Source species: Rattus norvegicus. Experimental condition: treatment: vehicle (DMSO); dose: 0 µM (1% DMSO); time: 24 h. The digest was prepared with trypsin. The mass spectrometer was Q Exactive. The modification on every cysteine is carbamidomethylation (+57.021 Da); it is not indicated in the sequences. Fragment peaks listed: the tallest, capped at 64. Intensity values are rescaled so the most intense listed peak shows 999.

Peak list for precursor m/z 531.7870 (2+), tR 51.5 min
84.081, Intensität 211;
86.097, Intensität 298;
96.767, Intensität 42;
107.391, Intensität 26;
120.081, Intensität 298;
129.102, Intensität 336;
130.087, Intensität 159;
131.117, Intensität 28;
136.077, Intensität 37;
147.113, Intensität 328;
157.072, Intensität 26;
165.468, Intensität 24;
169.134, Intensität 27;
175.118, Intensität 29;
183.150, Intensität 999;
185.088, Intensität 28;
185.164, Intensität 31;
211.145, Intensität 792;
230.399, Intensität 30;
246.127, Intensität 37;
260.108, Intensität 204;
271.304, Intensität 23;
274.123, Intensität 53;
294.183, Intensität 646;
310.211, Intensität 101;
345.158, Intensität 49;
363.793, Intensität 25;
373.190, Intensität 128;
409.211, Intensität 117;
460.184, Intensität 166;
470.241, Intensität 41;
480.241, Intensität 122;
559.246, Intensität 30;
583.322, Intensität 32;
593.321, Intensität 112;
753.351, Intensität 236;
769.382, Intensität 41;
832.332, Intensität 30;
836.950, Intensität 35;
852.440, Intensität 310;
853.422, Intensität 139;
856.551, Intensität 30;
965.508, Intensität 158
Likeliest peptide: PLVCLADFK (0.99)
Formula: C49H79N11O13S
Intensity explained: 87%
Backbone bonds with an ion: 8 of 8
From protein: 2-Hydroxyacid oxidase 2 (Hao2, Q07523)
Protein positions: 2-10
Species: Rattus norvegicus
Measured neutral mass: 1061.559 Da
Fragment annotation:
- 147.113: y1
- 294.183: y2
- 409.211: y3
- 480.241: y4
- 593.321: y5
- 753.351: y6
- 852.440: y7
- 965.508: y8
- 211.145: b2
- 310.211: b3
- 470.241: b4
- 583.322: b5
- 769.382: b7
- 129.102: y1-18
- 130.087: y1-17
- 183.150: a2
- 246.127: int. CL-28
- 274.123: int. CL
- 345.158: int. CLA
- 373.190: int. LVC
- 460.184: int. CLAD
- 84.081: imm. K-17
- 86.097: imm. L/I
- 120.081: imm. F